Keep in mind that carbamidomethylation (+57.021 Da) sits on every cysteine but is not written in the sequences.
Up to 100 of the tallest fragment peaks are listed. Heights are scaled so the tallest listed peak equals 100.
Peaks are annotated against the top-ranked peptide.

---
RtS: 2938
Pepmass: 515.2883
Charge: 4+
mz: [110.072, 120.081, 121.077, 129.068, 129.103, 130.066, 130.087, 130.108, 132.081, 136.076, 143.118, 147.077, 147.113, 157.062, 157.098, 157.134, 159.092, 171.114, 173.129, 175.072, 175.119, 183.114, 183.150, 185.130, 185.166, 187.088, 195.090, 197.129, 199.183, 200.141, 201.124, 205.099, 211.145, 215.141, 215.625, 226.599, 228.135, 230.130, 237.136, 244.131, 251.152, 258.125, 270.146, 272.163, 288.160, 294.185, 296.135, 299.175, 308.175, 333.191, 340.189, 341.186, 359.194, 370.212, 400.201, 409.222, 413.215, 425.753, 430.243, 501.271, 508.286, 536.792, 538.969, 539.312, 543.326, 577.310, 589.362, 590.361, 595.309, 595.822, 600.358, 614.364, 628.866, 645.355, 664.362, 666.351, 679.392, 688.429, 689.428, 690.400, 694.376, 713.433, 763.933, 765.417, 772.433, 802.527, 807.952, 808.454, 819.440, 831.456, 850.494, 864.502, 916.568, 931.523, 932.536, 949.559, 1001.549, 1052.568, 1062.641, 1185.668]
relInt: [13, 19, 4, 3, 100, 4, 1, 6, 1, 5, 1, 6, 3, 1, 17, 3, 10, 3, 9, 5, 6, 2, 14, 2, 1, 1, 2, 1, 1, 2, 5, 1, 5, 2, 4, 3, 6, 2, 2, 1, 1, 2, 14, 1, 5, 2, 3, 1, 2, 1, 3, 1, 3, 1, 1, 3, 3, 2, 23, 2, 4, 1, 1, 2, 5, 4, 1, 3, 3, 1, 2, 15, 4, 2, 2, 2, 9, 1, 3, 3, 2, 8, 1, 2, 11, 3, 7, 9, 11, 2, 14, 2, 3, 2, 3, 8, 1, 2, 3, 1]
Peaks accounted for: 175.119 -> y1, 333.191 -> y3, 430.243 -> y4, 215.625 -> y4²⁺, 543.326 -> y5, 272.163 -> y5²⁺, 614.364 -> y6, 713.433 -> y7, 850.494 -> y8, 425.753 -> y8²⁺, 949.559 -> y9, 1062.641 -> y10, 600.358 -> y11²⁺, 628.866 -> y12²⁺, 679.392 -> y13²⁺, 772.433 -> y14²⁺, 807.952 -> y15²⁺, 538.969 -> y15³⁺, 864.502 -> y16²⁺, 157.098 -> b2, 244.131 -> b3, 413.215 -> y4-NH3, 299.175 -> y6-NH3²⁺, 932.536 -> y9-NH3, 595.822 -> b12-H2O²⁺, 129.103 -> a2, 143.118 -> int(VA-CO), 147.077 -> int(SS-CO), 157.062 -> int(SS-H2O), 157.134 -> int(LA-CO), 171.114 -> int(VA), 173.129 -> int(SL-CO), 175.072 -> int(SS), 183.114 -> int(SL-H2O), 183.150 -> int(IP-CO), 185.130 -> int(LA), 195.090 -> int(GH), 201.124 -> int(SL), 211.145 -> int(IP), 230.130 -> int(AW-CO), 237.136 -> int(VH), 251.152 -> int(HL), 258.125 -> int(AW), 296.135 -> int(TGH), 308.175 -> int(GHL), 359.194 -> int(SSLA), 409.222 -> int(TGHL), 110.072 -> imm(H), 159.092 -> imm(W), 130.108 -> a2 M+1, 808.454 -> y15²⁺ M+1
Call: GVSSLAWTGHLVHVAIPASR
Probability correct: 0.99
Also possible: nothing close
Formula: C93H148N28O25
Matched intensity: 71%
Bonds covered: 17 of 19
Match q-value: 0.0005
Specificity: one end was not made by the enzyme
Order not shown by the fragments: G1-V2, A18-S19

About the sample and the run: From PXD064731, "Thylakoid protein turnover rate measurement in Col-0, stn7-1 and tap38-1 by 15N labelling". Source species: Arabidopsis thaliana. Conditions of this sample: strain: Col-0; genotype: wild type; treatment: 15N metabolic labelling. Digest: trypsin. Fragmentation: HCD; instrument: Orbitrap Exploris 240.